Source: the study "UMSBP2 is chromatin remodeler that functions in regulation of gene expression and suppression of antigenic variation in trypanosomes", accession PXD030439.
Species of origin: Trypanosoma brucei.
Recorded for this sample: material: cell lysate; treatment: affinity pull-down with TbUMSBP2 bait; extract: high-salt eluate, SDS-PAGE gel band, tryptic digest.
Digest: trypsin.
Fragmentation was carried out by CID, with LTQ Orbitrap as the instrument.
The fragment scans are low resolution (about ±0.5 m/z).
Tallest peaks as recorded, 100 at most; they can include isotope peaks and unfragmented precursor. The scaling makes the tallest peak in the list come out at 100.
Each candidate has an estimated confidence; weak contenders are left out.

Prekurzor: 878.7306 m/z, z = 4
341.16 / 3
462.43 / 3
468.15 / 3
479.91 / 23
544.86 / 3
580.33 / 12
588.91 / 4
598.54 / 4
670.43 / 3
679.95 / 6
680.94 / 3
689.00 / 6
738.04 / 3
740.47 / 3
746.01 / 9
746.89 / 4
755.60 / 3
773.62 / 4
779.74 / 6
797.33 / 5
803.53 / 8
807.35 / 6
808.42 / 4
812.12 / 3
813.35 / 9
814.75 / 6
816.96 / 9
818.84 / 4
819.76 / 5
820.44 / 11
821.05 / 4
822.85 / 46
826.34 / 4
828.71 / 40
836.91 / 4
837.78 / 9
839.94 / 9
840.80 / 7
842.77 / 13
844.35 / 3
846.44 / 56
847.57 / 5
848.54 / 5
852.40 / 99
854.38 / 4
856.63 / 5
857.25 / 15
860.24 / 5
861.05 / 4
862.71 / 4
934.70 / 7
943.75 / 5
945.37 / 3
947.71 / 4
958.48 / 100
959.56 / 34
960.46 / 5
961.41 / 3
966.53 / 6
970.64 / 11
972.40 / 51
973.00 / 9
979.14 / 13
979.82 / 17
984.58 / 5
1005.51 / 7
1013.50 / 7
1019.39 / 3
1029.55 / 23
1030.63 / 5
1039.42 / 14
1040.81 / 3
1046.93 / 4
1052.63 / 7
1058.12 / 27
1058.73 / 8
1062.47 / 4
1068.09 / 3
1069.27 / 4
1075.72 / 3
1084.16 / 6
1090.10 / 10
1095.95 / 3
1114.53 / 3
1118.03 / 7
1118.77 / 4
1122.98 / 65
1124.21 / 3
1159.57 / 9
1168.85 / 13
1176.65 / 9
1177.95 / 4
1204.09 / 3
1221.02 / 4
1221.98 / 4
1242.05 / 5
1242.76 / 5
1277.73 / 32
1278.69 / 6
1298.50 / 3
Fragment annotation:
m/z 958.48: y9+
m/z 479.91: y9++
m/z 1029.55: y10+
m/z 1176.65: y11+
m/z 1277.73: y12+
m/z 972.40: y28+++
m/z 1058.12: y31+++
m/z 341.16: b4+
m/z 820.44: b17++
m/z 746.01: b23+++
m/z 1168.85: b24++
m/z 828.71: b25+++
m/z 852.40: b26+++
m/z 1122.98: b34+++
m/z 580.33: b7-H2O+
m/z 1159.57: y11-NH3+ or b24-H2O++
m/z 959.56: y9+ isotope
m/z 1030.63: y10+ isotope
m/z 1278.69: y12+ isotope
Best hit: IGGIGTVPVGRVETGVM(+15.99)KPGDVVTFAPANVTTEVK (98%)
Modified residues: oxidation on M17
Calculated monoisotopic mass: 3510.8756 Da
Precursor mass error: +5.0 ppm
Matched intensity: 52%